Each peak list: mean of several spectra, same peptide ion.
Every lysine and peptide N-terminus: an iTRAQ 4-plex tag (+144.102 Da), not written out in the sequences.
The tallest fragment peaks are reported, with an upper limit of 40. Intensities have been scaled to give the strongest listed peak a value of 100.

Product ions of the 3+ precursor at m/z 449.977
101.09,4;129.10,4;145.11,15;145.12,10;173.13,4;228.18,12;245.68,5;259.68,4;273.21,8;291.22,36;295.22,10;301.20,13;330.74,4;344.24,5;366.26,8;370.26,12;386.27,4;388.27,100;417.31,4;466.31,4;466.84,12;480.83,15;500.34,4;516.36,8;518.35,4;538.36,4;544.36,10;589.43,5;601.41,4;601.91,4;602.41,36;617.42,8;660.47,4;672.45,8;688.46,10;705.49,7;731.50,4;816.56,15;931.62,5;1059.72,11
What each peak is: y1 = 291.22; y2 = 388.27; y3 = 660.47; y3 2+ = 330.74; y4 = 731.50; y4 2+ = 366.26; y6 = 931.62; b1 = 417.31; b2 = 518.35; b2 2+ = 259.68; b3 = 617.42; b4 = 688.46; b5 2+ = 480.83; y1-H2O = 273.21; y2-H2O = 370.26; b2-H2O = 500.34; a3 = 589.43; int(AK) = 344.24; int(TVAK) = 544.36; intact tag = 145.11
Peptide: KTVAKPK (firm)
PTMs: only the fixed ones | Chemical formula: C51[13C]12H114N14[15N]4O13 | Theoretical neutral mass: 1346.9097 Da | Share of listed intensity explained: 59% | Backbone bonds with an ion: 6 of 6

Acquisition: The sample was prepared from Arabidopsis thaliana. Spectra were acquired by HCD fragmentation.